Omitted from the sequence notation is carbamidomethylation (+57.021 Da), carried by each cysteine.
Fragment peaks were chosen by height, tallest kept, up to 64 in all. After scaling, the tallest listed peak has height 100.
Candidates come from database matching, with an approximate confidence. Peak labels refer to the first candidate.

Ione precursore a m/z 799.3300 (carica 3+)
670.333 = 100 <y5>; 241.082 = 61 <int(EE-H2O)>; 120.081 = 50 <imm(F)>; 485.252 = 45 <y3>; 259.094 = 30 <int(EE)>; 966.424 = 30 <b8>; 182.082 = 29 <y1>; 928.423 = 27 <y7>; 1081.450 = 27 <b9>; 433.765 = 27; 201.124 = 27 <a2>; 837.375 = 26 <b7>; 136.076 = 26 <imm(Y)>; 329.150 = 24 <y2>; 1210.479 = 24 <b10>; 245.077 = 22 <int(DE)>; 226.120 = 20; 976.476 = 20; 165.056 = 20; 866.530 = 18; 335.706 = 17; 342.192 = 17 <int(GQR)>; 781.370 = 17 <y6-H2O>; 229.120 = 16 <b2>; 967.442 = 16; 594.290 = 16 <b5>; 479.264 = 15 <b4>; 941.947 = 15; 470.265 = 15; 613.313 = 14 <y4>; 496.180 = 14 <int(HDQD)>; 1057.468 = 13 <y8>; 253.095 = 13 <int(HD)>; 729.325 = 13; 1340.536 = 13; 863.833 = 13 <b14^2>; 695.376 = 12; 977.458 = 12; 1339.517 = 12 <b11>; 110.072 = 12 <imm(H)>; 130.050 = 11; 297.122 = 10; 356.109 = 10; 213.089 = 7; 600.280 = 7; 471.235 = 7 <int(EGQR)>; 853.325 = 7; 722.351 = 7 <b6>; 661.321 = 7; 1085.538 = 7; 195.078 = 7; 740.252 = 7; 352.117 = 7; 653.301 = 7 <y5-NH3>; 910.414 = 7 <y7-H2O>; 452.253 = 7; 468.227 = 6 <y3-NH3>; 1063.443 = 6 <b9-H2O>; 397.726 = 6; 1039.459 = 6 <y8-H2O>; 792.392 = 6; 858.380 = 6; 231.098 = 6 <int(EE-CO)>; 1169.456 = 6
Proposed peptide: DLIHDQDEDEEEEEGQRFY, almost certain
Modified residues: none
Monoisotopic mass: 2394.9724 Da
Precursor mass error: -1.8 ppm
Protein: NSFL1 cofactor p47 (NSFL1C, Q9UNZ2)
Location: 77-95
Protein's organism: Homo sapiens
Measured neutral mass: 2394.968 Da

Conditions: Derived from Homo sapiens. Fragmentation mode: HCD.